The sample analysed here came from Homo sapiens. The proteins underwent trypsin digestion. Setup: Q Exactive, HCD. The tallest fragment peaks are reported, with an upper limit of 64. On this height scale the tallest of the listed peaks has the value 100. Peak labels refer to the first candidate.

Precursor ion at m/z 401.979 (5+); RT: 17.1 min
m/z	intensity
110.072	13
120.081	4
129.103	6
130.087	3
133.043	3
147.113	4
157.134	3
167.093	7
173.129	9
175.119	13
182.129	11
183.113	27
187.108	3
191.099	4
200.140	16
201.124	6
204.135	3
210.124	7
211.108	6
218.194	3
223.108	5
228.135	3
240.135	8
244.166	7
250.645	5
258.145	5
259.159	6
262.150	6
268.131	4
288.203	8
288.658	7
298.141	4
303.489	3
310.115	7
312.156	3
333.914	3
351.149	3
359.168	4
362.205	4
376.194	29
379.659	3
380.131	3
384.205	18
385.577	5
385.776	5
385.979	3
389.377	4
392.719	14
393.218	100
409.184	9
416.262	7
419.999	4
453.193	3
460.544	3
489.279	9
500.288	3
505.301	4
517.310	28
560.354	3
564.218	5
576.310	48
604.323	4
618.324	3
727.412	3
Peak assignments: 147.11 [y1 +K] | 244.17 [y2 +P] | 351.15 [y5²⁺ +HC[Carbamidomethyl]C[Carbamidomethyl]] | 379.66 [y6²⁺ +G] | 453.19 [y7²⁺ +F] | 460.54 [y11³⁺] | 310.12 [b2 +H[Carbamidomethyl]D] | 409.18 [b3 +V] | 129.10 [y1-H2O] | 130.09 [y1-NH3] | 167.09 [a1] | 110.07 [imm H] | 120.08 [imm F] | 133.04 [imm C(cam)]
Proposed sequence: H[Carbamidomethyl]DVM[Oxidation]AHVHTFGHC[Carbamidomethyl]C[Carbamidomethyl]PK
Probability correct: 15%
Also possible: [Carbamidomethyl]-HDVM[Oxidation]AHVHTFGHC[Carbamidomethyl]C[Carbamidomethyl]PK [15%]; HD[Carbamidomethyl]VM[Oxidation]AHVHTFGHC[Carbamidomethyl]C[Carbamidomethyl]PK [5%]; something unlisted [65%]
These differ only in where the modification sits.